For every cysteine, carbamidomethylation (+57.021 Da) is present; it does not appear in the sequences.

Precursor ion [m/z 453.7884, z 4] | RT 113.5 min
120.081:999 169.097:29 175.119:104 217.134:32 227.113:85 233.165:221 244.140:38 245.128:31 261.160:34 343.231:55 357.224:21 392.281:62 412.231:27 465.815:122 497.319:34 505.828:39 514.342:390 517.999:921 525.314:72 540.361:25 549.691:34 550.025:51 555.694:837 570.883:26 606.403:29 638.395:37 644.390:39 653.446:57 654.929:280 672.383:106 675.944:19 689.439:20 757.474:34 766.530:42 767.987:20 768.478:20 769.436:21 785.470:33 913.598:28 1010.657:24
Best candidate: FLSRPALPFILRLLR
Match confidence: 0.99
Lower-ranked matches: none
PTMs: none
Calculated monoisotopic mass: 1811.1298 Da
Bonds covered: 9 of 14
Precursor neutral mass: 1811.124 Da
Annotated peaks:
mz,ion
120.081,F immonium
517.999,y13^3+
555.694,y14^3+
514.342,y8^2+
654.929,y11^2+
233.165,a2
465.815,y7^2+
672.383,b6
175.119,y1
392.281,y6^2+
653.446,y5-NH3
343.231,y8^3+
766.530,y6-NH3
505.828,y8-NH3^2+
644.390,a6
244.140,b4-NH3^2+
757.474,a7
261.160,b2
785.470,b7
217.134,int PF-CO
245.128,int PF
169.097,int PA
606.403,y10^2+
913.598,y7-NH3
412.231,int SRPA
570.883,y9^2+
540.361,y4-NH3
1010.657,y8-NH3
357.224,int LSR
767.987,y13-NH3^2+

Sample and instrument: Proteins were cut into peptides with trypsin. Spectra were acquired by HCD fragmentation; the instrument was Orbitrap Exploris 480.